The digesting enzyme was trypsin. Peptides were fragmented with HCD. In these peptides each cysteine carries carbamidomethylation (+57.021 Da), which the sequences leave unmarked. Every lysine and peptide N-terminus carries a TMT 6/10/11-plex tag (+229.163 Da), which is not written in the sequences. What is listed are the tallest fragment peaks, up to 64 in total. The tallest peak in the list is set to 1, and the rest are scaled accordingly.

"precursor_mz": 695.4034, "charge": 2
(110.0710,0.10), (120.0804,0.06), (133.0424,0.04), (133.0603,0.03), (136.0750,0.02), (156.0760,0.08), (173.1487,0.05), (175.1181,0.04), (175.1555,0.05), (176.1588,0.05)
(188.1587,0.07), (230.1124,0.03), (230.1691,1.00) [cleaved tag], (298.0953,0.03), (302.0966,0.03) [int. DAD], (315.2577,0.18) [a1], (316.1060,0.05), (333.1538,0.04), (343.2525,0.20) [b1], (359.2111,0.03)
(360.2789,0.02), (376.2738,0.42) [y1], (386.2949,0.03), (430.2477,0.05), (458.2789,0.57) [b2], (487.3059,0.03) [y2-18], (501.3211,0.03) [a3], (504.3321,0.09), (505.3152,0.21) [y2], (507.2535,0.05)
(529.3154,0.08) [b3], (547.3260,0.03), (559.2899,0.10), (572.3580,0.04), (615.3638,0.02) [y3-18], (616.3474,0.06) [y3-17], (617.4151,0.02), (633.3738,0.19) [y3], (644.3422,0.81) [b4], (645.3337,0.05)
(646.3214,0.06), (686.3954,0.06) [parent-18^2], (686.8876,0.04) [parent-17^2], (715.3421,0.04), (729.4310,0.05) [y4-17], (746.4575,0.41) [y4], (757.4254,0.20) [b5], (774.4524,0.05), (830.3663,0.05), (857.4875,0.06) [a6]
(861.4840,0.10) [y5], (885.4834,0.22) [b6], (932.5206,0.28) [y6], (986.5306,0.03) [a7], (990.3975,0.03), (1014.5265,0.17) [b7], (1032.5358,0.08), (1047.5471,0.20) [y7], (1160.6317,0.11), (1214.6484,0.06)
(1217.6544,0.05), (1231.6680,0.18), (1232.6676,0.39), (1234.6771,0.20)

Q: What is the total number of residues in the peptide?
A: Residues: 8.

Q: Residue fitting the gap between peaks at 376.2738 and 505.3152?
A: The spacing comes out at 129.0414. That corresponds to glutamate (E), residue mass 129.0426.

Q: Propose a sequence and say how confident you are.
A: LDADLQEK - 0.99

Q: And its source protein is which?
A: Dynein axonemal heavy chain 7 (CHLRE_02g141606v5, A0A2K3E486), residues 2973 to 2980; number of other genes with the same peptide: 1.

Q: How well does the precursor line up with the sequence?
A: The theoretical m/z is 695.4031, which gives an error of +0.4 ppm.

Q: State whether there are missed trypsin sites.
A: No site was missed.